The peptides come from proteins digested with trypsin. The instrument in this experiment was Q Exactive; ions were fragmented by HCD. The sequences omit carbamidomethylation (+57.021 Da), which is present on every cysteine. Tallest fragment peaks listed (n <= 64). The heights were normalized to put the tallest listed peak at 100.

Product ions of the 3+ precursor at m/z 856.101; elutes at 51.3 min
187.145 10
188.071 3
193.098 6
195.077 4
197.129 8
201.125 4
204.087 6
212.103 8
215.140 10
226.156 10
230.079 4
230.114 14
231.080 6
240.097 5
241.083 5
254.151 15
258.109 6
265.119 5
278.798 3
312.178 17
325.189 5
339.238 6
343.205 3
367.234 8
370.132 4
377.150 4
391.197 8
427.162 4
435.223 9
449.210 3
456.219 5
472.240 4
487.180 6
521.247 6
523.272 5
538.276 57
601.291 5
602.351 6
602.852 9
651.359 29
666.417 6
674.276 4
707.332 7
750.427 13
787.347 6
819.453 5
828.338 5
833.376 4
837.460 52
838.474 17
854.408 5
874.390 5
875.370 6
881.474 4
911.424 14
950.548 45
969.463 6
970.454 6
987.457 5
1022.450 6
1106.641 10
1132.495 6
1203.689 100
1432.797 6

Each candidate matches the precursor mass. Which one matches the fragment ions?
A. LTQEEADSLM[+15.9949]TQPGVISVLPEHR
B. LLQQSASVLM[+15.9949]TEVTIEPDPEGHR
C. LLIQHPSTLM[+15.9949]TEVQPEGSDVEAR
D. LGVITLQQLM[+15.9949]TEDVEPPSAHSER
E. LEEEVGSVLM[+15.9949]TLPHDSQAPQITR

Answer: A, LTQEEADSLM[+15.9949]TQPGVISVLPEHR.

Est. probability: 99%
Assignments: 312.178 y2 +HR; 538.276 y4 +PE; 651.359 y5 +L; 750.427 y6 +V; 837.460 y7 +S; 950.548 y8 +I; 1106.641 y10 +GV; 1203.689 y11 +P; 602.351 y11 2+; 1432.797 y13 +TQ; 215.140 b2 +LT; 472.240 b4 +QE; 601.291 b5 +E; 787.347 b7 +AD; 874.390 b8 +S; 987.457 b9 +L; 521.247 y4-NH3; 819.453 y7-H2O; 881.474 y16-H2O 2+; 197.129 b2-H2O; 325.189 b3-H2O; 969.463 b9-H2O; 970.454 b9-NH3; 187.145 a2; 201.125 internal SL; 212.103 internal TQ-H2O; 230.114 internal TQ; 240.097 internal QE-H2O; 254.151 internal PGV; 258.109 internal QE; 367.234 internal PGVI; 377.150 internal M[+15.9949]TQ; 449.210 internal SLM[+15.9949]T; 602.852 y11 2+ isotope